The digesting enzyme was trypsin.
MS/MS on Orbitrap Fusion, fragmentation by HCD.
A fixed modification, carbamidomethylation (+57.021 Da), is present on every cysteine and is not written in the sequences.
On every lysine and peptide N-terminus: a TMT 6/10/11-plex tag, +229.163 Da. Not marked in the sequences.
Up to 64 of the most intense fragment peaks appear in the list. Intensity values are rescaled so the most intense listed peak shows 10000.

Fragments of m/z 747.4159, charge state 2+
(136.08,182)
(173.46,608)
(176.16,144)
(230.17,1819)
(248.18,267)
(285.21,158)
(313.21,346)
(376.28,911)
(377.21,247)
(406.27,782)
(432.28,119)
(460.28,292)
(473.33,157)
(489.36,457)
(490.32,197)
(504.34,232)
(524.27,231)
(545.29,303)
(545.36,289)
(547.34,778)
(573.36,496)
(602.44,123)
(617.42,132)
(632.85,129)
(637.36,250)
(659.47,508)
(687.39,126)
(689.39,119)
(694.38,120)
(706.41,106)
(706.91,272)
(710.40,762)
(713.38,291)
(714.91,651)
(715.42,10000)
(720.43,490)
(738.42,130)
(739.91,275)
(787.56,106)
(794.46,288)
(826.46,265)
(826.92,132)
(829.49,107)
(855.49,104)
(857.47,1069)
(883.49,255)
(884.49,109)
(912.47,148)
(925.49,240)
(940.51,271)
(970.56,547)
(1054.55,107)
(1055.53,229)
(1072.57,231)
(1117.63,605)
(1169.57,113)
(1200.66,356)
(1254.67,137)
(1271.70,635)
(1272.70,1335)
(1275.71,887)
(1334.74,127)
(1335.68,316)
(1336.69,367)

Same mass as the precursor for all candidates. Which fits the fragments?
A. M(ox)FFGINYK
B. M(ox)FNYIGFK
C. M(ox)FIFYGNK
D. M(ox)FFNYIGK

Candidate C. Matched b and y ions per candidate: 5 for A, 5 for B, 10 for C and 5 for D.

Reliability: 0.99
Assigned peaks: 136.08 (Imm-Y) | 230.17 (intact tag) | 376.28 (y1) | 377.21 (b1) | 460.28 (b2-CH4SO) | 490.32 (y2) | 524.27 (b2) | 547.34 (y3) | 573.36 (b3-CH4SO) | 637.36 (b3) | 710.40 (y4) | 715.42 (p-CH4SO++) | 720.43 (b4-CH4SO) | 738.42 (p-H2O++) | 857.47 (y5) | 883.49 (b5-CH4SO) | 940.51 (b6-CH4SO) | 970.56 (y6) | 1117.63 (y7)